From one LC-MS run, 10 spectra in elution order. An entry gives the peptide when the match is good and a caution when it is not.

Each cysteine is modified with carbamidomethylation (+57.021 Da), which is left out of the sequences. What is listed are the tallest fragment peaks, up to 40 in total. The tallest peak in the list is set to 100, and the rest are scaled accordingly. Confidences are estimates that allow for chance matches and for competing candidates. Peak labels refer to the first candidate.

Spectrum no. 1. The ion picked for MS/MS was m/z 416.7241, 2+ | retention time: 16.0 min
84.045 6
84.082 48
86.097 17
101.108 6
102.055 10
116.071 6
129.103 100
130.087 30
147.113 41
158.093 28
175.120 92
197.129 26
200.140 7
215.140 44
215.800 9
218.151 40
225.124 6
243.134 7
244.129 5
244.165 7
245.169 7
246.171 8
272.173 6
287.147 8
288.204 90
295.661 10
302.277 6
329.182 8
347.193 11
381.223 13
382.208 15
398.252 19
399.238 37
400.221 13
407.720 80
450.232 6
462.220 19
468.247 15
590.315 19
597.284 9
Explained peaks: {"84.045": "Imm-E-H2O", "84.082": "Imm-K-NH3", "86.097": "Imm-L/I", "101.108": "Imm-K", "102.055": "a1", "129.103": "y1-H2O", "130.087": "y1-NH3", "147.113": "y1", "200.140": "y2-H2O", "215.140": "a2", "218.151": "y2", "225.124": "b2-H2O", "243.134": "b2", "287.147": "y5-NH3^2", "295.661": "y5^2", "329.182": "y3-H2O", "347.193": "y3", "407.720": "precursor-H2O^2", "462.220": "y4", "468.247": "b4-H2O", "590.315": "y5", "597.284": "b5-H2O"}
Candidates:
* EIKDEAK (fairly high, 90%)
Monoisotopic mass: 831.4338 Da
Precursor mass error: -0.2 ppm
Residues whose order the peaks leave open: E1-I2

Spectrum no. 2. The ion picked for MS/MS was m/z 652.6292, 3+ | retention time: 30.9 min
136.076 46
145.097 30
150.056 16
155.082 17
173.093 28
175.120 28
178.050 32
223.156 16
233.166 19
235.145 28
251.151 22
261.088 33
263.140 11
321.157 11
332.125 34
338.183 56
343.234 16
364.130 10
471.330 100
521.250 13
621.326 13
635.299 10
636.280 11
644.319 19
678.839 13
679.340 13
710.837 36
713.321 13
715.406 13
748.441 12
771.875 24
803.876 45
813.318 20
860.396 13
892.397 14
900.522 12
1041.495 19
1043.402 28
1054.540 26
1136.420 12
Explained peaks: none made
Candidates: unidentified

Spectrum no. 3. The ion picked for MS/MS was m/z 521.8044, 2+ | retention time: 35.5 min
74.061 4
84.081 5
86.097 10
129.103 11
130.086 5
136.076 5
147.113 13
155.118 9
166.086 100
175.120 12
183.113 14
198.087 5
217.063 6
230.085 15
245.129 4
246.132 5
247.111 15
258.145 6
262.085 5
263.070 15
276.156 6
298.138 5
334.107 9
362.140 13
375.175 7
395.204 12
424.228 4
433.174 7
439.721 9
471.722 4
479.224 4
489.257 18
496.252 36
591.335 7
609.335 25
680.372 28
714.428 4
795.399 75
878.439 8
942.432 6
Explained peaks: {"74.061": "Imm-T", "86.097": "Imm-L/I", "175.120": "y1", "258.145": "b3", "714.428": "y6"}
Candidates:
* GTVALQAQVR (very low, 30%)
* KERAPTGVGK (very low, 20%)
* anything else (low, 50%)
The evidence is split between these peptides.
Looks chimeric with: VM(ox)DAITGYR/2 at m/z 521.26, with b2 247.111, b3 362.140, y3 395.204, b4 433.174, y4 496.252, y5 609.335, y6 680.372, y7 795.399, y8 942.432

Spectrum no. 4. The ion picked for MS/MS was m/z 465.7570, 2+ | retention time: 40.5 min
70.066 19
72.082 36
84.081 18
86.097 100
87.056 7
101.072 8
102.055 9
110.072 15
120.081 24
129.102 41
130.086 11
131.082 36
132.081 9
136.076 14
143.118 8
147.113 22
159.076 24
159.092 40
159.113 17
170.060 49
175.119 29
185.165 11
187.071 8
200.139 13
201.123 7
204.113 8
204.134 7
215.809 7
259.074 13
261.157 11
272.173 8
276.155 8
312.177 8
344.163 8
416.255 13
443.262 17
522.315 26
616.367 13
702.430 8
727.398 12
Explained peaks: {"72.082": "Imm-V", "84.081": "Imm-K-NH3", "86.097": "Imm-L/I", "101.072": "Imm-Q", "102.055": "Imm-E", "129.102": "y1-H2O", "130.086": "y1-NH3", "147.113": "y1", "159.092": "Imm-W", "276.155": "y2", "616.367": "y6", "727.398": "y7-NH3"}
Candidates:
* WQAGLVEK (medium, 70%)
* anything else (very low, 30%)

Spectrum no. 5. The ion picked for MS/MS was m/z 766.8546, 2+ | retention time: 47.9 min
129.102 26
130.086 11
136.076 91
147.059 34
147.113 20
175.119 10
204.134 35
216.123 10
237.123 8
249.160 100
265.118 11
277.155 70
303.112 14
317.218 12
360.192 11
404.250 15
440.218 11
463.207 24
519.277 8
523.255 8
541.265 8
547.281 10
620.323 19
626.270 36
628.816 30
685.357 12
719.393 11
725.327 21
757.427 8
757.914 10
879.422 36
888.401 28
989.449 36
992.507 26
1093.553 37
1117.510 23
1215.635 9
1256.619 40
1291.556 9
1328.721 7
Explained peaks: none made
Candidates: none found
Part of the spectrum fits: YLYTLCVTDKEK/2 at m/z 766.89, with y1 147.113, b2 277.155, y3 404.250, b3 440.218, y4 519.277, b4 541.265, y5 620.323, y6 719.393, y7 879.422, y8 992.507, y9 1093.553, y10 1256.619

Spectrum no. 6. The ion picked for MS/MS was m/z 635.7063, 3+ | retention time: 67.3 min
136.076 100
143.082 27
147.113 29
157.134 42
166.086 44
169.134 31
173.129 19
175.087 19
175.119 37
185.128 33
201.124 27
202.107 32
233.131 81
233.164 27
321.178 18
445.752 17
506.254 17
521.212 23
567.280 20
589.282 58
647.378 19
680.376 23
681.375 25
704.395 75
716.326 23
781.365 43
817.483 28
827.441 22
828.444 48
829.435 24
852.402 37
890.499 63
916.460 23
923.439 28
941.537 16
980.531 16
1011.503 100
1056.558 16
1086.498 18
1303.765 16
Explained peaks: {"136.076": "Imm-Y", "147.113": "y1", "173.129": "a2", "201.124": "b2", "321.178": "y3", "647.378": "y7", "704.395": "y8", "817.483": "y9", "1303.765": "y13"}
Candidates:
* LSVSSKPLLYIGGGVISSK (fairly high, 90%)
Monoisotopic mass: 1904.0983 Da
Precursor mass error: -0.6 ppm
Residues whose order the peaks leave open: L1-S2, V3-K6, P7-Y10, G13-I16

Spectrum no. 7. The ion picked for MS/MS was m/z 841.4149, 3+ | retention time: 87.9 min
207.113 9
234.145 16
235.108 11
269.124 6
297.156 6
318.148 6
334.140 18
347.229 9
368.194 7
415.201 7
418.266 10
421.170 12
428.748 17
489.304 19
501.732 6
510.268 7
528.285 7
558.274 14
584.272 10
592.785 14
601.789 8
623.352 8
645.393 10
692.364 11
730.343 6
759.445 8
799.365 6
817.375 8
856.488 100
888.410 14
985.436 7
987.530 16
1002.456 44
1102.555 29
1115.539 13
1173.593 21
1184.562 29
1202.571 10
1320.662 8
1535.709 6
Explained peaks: none made
Candidates: no confident match

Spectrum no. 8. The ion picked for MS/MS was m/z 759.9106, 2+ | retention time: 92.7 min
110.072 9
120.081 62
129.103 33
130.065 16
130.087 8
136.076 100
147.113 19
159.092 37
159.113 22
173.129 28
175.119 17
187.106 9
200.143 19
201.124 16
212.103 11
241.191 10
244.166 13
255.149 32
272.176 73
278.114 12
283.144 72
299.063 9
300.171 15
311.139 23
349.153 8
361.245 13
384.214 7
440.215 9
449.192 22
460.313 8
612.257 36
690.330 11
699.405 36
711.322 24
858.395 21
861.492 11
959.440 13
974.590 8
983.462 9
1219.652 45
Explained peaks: {"129.103": "y1-H2O", "130.087": "y1-NH3", "147.113": "y1", "159.092": "Imm-W", "272.176": "a2", "300.171": "b2", "361.245": "y3", "460.313": "y4", "1219.652": "y11"}
Candidates:
* WLGGMLTNWVTIK (fairly high, 90%)
Monoisotopic mass: 1517.8065 Da
Precursor mass error: +0.1 ppm
Residues whose order the peaks leave open: W1-L2, G3-W9, T11-I12

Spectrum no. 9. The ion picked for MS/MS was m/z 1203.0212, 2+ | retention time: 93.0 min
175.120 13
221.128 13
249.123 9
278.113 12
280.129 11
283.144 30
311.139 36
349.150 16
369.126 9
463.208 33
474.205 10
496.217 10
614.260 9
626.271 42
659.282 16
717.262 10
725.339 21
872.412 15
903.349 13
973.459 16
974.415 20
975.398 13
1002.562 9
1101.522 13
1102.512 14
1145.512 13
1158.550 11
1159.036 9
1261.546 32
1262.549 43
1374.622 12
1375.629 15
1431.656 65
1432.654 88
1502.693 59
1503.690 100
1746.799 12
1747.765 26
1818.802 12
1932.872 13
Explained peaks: {"175.120": "y1", "614.260": "y5-NH3", "974.415": "y8", "1261.546": "b11", "1262.549": "b11 iso1", "1374.622": "b12", "1375.629": "b12 iso1", "1431.656": "b13", "1432.654": "b13 iso1"}
Candidates:
* RDNNETSDSIEIGNNDNNNNR (low, 60%)
* anything else (low, 40%)

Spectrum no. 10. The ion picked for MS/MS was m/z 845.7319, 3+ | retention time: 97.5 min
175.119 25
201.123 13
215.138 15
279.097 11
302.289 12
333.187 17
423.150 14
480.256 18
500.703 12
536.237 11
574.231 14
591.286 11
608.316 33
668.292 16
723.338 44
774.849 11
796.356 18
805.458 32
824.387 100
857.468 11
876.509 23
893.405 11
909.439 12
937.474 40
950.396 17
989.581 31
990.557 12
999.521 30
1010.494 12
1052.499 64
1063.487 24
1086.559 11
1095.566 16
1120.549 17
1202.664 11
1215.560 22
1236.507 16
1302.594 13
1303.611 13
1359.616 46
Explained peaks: none made
Candidates: no confident match

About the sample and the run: The material is from Ectocarpus siliculosus. The peptides result from digestion with trypsin. Instrument and fragmentation method: Q Exactive HF-X, HCD.